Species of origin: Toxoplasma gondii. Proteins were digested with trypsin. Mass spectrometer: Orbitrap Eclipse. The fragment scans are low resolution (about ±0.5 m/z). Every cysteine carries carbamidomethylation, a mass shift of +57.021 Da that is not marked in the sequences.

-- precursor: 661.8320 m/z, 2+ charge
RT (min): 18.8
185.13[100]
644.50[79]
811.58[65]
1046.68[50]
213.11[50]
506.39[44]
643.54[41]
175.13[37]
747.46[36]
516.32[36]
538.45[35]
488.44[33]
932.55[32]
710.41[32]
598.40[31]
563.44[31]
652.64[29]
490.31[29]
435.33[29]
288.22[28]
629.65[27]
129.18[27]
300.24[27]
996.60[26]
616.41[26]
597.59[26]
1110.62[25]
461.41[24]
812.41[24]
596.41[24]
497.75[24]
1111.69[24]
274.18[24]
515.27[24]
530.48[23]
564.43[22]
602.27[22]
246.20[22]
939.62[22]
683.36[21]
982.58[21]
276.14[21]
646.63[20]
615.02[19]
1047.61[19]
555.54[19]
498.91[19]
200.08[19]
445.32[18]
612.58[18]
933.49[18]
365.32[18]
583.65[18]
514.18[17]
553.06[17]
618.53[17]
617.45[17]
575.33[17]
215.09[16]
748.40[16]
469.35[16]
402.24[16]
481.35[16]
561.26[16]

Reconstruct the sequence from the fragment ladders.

Since the precursor at m/z 661.8320 has charge 2+, its neutral mass is 1321.649 Da.

y series | from C-terminus | start H2O + H+ (19.018):
y1 175.13: +156.11 = R
y2 288.22: +113.09 = L/I
y3 435.33: +147.11 = tentatively F, or M(+15.99)
y4 563.44: +128.11 = K/Q
y5 710.41: +146.97 = tentatively F, or M(+15.99)
y6 811.58: +101.17 = T
y7 939.62: +128.04 = K/Q
y8 996.60: +56.98 = G
y9 1110.62: +114.02 = N
Gap between the last y ion and the whole peptide (MH+): 212.04 = a gap that may be D + P, or L/I + V (this step gives no order)

Putting the steps together: [212.04]NG(K/Q)T[146.97](K/Q)[147.11]LR. This is not a full sequence. Read L as L or I.

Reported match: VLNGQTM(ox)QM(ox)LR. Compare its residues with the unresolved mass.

212.04 Da is VL, whose residues add up to 212.152.
146.97 Da is M(ox), whose residues add up to 147.035.
147.11 Da is M(ox), whose residues add up to 147.035.
Peptide mass: 1321.648 Da (calculated).

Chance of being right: 0.99
Annotation: y1 (175.13); a2 (185.13); b2 (213.11); y2 (288.22); y3 (435.33); y4 (563.44); b6-NH3 (596.41); y10 2+ (612.58); y5 (710.41); y6 (811.58); y6 13C (812.41); y7 (939.62); y8 (996.60); y9 (1110.62)